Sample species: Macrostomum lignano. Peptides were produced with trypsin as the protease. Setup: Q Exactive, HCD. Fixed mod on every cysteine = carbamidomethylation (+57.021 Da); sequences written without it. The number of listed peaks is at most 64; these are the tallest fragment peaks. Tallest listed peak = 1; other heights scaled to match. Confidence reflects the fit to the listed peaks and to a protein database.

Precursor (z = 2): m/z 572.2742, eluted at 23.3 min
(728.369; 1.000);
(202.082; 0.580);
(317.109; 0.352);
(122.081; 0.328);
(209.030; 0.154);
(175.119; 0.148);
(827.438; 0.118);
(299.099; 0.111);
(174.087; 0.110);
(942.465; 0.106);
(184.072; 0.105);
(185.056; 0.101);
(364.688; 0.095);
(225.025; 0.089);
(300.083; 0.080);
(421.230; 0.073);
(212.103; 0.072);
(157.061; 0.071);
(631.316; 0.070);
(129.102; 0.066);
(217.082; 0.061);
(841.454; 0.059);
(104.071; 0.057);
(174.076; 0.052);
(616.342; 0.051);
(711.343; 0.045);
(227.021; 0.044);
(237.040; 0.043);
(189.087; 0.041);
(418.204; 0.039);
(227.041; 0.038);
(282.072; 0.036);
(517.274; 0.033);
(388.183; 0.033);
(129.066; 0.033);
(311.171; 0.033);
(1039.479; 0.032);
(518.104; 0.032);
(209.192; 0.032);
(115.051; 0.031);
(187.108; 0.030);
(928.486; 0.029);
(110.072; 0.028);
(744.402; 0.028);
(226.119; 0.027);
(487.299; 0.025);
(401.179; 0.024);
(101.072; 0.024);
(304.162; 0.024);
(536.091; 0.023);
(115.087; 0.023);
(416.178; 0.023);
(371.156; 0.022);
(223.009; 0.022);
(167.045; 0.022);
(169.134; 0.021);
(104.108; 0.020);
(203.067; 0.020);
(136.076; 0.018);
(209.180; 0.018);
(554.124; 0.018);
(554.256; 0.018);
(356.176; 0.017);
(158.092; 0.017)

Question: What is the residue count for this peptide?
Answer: 10 amino acid residues.

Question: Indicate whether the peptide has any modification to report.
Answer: Modifications to report: none.

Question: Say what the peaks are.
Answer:
* 175.119 = y1 +R
* 304.162 = y2 +E
* 418.204 = y3 +N
* 517.274 = y4 +V
* 631.316 = y5 +N
* 728.369 = y6 +P
* 364.688 = y6^2
* 827.438 = y7 +V
* 942.465 = y8 +D
* 202.082 = b2 +NS
* 317.109 = b3 +D
* 416.178 = b4 +V
* 158.092 = y1-NH3
* 401.179 = y3-NH3
* 711.343 = y6-NH3
* 356.176 = y6-NH3^2
* 184.072 = b2-H2O
* 185.056 = b2-NH3
* 299.099 = b3-H2O
* 300.083 = b3-NH3
* 174.087 = a2
* 388.183 = a4
* 203.067 = internal SD
* 212.103 = internal PN
* 311.171 = internal VPN
* 554.256 = internal PNVNE

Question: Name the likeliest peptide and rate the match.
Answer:
- NSDVPNVNER, almost certain, 99%

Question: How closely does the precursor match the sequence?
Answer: Theory gives m/z 572.2731; the error is then +2.0 ppm.